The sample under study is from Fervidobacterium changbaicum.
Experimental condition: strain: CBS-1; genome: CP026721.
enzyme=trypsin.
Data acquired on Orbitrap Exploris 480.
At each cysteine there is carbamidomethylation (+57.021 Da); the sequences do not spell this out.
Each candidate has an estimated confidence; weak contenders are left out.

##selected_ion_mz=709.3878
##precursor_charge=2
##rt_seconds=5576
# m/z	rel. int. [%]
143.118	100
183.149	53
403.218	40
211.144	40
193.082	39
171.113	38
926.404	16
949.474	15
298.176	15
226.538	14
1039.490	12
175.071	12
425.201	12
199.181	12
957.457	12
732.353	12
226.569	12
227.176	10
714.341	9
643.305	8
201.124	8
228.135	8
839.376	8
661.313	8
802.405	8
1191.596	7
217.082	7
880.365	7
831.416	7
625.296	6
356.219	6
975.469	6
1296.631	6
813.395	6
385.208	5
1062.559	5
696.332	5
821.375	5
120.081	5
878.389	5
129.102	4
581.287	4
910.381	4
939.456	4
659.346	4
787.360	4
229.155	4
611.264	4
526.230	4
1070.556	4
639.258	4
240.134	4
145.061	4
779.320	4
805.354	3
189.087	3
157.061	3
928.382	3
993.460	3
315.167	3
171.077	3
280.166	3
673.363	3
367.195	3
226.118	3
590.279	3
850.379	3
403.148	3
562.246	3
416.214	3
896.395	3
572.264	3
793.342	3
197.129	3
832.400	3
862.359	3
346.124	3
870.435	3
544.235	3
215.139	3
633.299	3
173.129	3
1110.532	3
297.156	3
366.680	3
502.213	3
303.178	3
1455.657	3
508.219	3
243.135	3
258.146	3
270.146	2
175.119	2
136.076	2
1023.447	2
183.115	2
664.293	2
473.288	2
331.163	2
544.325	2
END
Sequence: LLEIFEEAGGALR (confidence 0.90)
Modified residues: none
Formula: C64H104N16O20
Monoisotopic mass: 1416.7613 Da
Matched intensity: 10%
Bonds covered: 8 of 12
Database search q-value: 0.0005
Protein match: DNA 3'-5' helicase (CBS1_06090, A0ABX5QS87)
Peak identities: imm. F (120.081), y1 (175.119), a2 (199.181), b2 (227.176), b3 (356.219), y5 (473.288), y6 (544.325), y7 (673.363), y8 (802.405), y9 (949.474), y10 (1062.559), y11 (1191.596)